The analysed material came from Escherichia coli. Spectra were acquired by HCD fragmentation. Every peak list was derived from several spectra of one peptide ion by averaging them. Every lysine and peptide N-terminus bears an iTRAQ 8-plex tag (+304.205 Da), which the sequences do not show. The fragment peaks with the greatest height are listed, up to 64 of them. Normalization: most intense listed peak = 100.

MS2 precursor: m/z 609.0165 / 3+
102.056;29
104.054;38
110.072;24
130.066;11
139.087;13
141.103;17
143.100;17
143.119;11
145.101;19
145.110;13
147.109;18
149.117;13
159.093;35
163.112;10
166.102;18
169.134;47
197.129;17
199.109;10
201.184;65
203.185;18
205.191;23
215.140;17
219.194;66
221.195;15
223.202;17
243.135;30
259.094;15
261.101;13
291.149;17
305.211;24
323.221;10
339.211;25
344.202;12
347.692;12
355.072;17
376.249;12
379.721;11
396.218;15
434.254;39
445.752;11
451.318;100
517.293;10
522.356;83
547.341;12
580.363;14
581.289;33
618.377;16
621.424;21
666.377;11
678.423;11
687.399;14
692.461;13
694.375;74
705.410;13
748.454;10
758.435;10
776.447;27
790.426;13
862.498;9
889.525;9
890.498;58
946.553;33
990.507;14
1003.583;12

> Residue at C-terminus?
Lysine, symbol K.

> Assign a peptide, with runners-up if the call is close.
ELASALGMAPEK [secure]

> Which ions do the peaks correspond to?
imm E (102.056), imm M (104.054), tag ion (305.211), y3(2+) (339.211), b1 (434.254), y1 (451.318), b2 (547.341), y2 (580.363), b3 (618.377), b4-18 (687.399), b4 (705.410), y4 (748.454), b5-18 (758.435), b5 (776.447), b6 (889.525), b7 (946.553)

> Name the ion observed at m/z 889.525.
m/z 889.525 is labelled b6, which refers to the first 6 residues (ELASAL), charge 1+.

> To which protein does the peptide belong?
Ferrochelatase (hemH, P23871), residues 217 to 228.

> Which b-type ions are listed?
b1, b2, b3, b4, b5, b6 and b7.